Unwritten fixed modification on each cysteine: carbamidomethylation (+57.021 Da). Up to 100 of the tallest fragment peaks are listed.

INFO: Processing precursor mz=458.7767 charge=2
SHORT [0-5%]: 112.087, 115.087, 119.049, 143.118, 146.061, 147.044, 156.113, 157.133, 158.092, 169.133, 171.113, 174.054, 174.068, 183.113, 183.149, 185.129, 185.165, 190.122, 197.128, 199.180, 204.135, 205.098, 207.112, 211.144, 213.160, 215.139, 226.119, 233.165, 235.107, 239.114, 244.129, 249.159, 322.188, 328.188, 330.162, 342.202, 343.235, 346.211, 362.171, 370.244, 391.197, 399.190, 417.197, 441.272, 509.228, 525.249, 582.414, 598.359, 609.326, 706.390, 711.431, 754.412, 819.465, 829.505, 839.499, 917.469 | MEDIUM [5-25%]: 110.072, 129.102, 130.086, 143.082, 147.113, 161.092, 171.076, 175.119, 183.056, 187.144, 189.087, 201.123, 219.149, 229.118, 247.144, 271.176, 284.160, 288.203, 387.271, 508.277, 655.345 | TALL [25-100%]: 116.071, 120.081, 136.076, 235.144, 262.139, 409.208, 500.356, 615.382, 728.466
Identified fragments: 175.119 -> y1 +R, 288.203 -> y2 +L, 387.271 -> y3 +V, 500.356 -> y4 +L, 615.382 -> y5 +D, 728.466 -> y6 +I, 189.087 -> b2 +TS, 417.197 -> b4 +ID, 158.092 -> y1-NH3, 271.176 -> y2-NH3, 370.244 -> y3-NH3, 598.359 -> y5-NH3, 171.076 -> b2-H2O, 284.160 -> b3-H2O, 399.190 -> b4-H2O, 161.092 -> a2, 328.188 -> int DLV, 342.202 -> int IDL, 441.272 -> int IDLV, 112.087 -> R-NH3 immonium
Peptide: TSIDLVLR (70%)
Precursor neutral mass: 915.539 Da

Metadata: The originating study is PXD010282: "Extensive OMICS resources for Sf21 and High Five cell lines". The study covers Spodoptera frugiperda and Trichoplusia ni. Sample conditions: strain: Sf21; material: cells; extract: tryptic peptides, high pH reversed-phase prefractionated; method: MaxQuant Andromeda peak list, HCD FTMS. Peptides were generated by digestion with trypsin. The peak lists were processed by MaxQuant, which moves fragments of known charge to their 1+ m/z.